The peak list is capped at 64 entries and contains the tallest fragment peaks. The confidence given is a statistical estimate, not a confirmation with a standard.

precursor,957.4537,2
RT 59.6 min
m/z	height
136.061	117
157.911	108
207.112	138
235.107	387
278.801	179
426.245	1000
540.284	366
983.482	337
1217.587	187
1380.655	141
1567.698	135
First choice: SFIADYSFDTQVNPPGR
ID confidence: 90%
Not ruled out: none
Modifications: none | Elemental formula: C86H124N22O28 | Calculated monoisotopic mass: 1912.8955 Da | Backbone bonds with an ion: 6 of 16 | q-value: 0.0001 | Protein: Protein CAF130 (CAF130, P53280) | Precursor neutral mass: 1912.893 Da | Order taken from the database: S1-F2, I3-D5, S7-F8, D9-V12, P14-R17
Assignments: [(207.112, "a2"), (235.107, "b2"), (426.245, "y4"), (540.284, "y5"), (983.482, "y9"), (1217.587, "y11"), (1380.655, "y12"), (1567.698, "b14-H2O")]

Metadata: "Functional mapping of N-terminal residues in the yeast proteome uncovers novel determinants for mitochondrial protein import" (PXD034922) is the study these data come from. Sample species: Saccharomyces cerevisiae. Experimental condition: strain: BY4741; material: cells; genotype: ARD1-protein A tagged; treatment: bait Ard1p (NatA); extract: IgG affinity purification of translating ribosomes (sel-TRAP). The sample was digested using trypsin. Instrument and fragmentation method: Q Exactive, HCD.